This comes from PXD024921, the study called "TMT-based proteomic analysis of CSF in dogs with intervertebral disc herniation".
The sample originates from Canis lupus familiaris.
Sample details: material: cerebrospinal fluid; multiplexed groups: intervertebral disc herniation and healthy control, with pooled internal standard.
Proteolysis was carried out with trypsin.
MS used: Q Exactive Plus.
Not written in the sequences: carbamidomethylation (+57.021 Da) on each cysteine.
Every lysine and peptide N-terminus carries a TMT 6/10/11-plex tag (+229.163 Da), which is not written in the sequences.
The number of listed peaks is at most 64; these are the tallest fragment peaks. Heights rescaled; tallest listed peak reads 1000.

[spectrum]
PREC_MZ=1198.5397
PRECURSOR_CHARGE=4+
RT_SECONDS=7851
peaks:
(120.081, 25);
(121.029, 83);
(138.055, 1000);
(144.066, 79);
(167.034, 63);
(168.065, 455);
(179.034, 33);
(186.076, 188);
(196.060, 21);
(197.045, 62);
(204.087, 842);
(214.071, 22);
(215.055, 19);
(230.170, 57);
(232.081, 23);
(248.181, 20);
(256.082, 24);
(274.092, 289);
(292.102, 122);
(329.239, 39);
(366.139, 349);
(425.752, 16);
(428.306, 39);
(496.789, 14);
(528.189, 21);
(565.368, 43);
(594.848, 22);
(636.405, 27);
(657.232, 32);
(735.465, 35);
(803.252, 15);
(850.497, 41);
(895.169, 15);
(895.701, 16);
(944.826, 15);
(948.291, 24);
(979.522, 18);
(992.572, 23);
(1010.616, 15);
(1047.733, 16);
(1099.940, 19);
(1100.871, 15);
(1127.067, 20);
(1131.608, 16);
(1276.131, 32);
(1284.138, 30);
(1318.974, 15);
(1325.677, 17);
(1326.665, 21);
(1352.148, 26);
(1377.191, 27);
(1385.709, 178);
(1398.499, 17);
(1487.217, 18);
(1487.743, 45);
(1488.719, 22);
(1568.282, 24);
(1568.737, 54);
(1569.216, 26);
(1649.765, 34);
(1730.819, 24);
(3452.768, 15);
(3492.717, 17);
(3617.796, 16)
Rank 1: no reliable match
Precursor neutral mass: 4790.130 Da